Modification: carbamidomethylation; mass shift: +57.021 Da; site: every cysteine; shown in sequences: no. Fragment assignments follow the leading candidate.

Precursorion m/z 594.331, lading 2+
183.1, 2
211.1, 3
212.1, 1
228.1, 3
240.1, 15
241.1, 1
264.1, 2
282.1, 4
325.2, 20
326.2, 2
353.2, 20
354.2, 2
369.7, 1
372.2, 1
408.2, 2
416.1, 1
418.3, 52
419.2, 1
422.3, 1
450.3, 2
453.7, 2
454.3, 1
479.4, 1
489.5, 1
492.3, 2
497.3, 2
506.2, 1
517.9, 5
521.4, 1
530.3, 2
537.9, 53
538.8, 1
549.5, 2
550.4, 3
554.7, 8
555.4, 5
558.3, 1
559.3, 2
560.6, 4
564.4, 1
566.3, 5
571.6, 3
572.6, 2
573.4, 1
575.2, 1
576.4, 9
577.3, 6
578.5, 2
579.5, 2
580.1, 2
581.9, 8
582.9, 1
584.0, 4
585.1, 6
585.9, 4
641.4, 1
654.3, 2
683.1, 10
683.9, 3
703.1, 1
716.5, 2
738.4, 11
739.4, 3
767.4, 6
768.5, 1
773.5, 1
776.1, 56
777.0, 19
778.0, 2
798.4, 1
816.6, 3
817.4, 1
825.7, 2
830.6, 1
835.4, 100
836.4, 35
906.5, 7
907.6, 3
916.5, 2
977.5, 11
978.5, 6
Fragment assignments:
b2	211.1
b3	282.1
a4	325.2
b4	353.2
b4+i	354.2
y8^2	418.3
b5	450.3
y4	497.3
y11^2	537.9
y7	738.4
y7+i	739.4
y8	835.4
y8+i	836.4
y9	906.5
y9+i	907.6
y10	977.5
y10+i	978.5
Sequences that fit: {"IPAAPPSGPQPR": "99%"}
Formula: C53H86N16O15; Explained intensity: 58%; Backbone bonds with an ion: 6 of 11; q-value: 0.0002; Neutral mass: 1186.647 Da; Order not fixed by the main ion series: P6-G8, P9-R12

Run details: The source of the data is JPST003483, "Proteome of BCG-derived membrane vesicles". The sample comes from Mycobacterium tuberculosis variant bovis BCG. The proteomes of membrane vesicles (extracellular vesicles) from Mycobacterium bovis BCG were compared between two culture conditions: static culture in Sauton's medium, used for vaccine production, and planktonic culture in Mueller-Hinton II broth. Two samples came from each condition. Sample conditions: strain: BCG; material: membrane vesicles; extract: SDS-PAGE in-gel tryptic digest. The protein sample was treated with trypsin for digestion. For these measurements the instrument was LTQ Orbitrap Velos Pro. The fragment scans are low resolution (about ±0.5 m/z).